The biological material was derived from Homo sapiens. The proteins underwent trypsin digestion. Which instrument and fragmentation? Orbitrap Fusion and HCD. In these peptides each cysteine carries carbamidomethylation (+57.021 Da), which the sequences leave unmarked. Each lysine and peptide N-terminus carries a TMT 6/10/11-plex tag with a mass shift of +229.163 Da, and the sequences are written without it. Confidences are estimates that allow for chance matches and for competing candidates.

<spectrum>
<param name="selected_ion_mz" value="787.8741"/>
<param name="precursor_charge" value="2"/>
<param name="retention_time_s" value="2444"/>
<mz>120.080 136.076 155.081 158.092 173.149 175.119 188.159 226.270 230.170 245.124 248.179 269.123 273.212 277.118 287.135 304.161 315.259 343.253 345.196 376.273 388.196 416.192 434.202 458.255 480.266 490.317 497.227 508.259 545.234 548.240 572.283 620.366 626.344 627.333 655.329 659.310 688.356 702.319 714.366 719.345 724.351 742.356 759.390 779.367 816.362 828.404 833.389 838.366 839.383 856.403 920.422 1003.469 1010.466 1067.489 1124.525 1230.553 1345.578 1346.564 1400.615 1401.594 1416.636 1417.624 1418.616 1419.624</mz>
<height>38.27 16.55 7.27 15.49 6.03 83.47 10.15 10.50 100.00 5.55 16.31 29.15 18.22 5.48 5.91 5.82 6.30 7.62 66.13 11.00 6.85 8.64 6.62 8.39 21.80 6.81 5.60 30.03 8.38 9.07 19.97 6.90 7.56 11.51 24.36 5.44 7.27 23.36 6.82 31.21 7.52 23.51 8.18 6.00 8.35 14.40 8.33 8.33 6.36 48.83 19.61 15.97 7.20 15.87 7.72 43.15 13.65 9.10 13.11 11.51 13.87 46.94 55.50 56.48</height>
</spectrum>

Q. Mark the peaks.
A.
175.119: y1 +R
304.161: y2 +E
719.345: y6
833.389: y7 +N
920.422: y8 +S
1067.489: y9 +F
1230.553: y10 +Y
345.196: b1 +D
508.259: b2 +Y
655.329: b3 +F
742.356: b4 +S
856.403: b5 +N
1124.525: b8 +PGN
158.092: y1-17
287.135: y2-17
434.202: y3-17
548.240: y4-17
702.319: y6-17
816.362: y7-17
724.351: b4-18
839.383: b5-17
480.266: a2
627.333: a3
714.366: a4
828.404: a5
779.367: parent-17^2+
155.081: internal PG
269.123: internal NPG
277.118: internal FE
416.192: internal PGNF
545.234: internal PGNFE
120.080: imm. F
136.076: imm. Y
230.170: cleaved tag

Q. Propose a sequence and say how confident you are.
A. DYFSNPGNFER
Certainty: 0.99
Alternative assignments: n/a

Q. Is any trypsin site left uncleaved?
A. No missed cleavages.

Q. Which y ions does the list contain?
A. y1, y2, y6, y7, y8, y9 and y10.